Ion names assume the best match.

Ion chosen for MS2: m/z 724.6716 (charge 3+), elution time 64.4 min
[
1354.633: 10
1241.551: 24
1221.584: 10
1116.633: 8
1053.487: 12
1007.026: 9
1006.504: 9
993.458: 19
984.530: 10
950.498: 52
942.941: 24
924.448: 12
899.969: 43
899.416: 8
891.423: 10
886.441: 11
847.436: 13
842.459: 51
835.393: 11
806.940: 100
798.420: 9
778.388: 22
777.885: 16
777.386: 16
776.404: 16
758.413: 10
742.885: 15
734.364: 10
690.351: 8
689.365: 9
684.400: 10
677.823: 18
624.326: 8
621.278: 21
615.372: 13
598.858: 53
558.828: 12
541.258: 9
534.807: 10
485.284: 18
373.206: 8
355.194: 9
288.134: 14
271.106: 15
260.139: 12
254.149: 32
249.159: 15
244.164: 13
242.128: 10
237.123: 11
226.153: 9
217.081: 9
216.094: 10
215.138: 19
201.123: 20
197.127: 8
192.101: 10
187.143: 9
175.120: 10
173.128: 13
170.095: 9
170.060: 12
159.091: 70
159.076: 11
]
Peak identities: y7 at 690.351, y8 +S at 777.386, y9 +F at 924.448, y10 +E at 1053.487, y12 +GM at 1241.551, y12²⁺ at 621.278, y13 +L at 1354.633, y13²⁺ at 677.823, y14²⁺ +L at 734.364, y15²⁺ +S at 777.885, y16²⁺ +D at 835.393, y17²⁺ +Q at 899.416, y18²⁺ +S at 942.941, y19²⁺ +T at 993.458, b2 +WT at 288.134, a2 at 260.139, immonium W at 159.091, y15²⁺ iso1 at 778.388
Peptide matches:
1. WTSQDSLLGMEFSGRDASGK 0.99
Mods: none; Precursor error: -1.1 ppm; Cleavages seen: 12 of 19; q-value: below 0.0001; Protein match: Fatty acid synthase (FASN, P49327); Location: 1592-1611

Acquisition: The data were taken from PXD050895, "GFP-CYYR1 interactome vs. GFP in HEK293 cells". This sample is of Homo sapiens origin. The sample: strain: HEK293; material: cell lysate; extract: GFP-Trap affinity pull-down. Peptides were generated by digestion with trypsin. Recorded with HCD fragmentation (instrument: Q Exactive HF-X).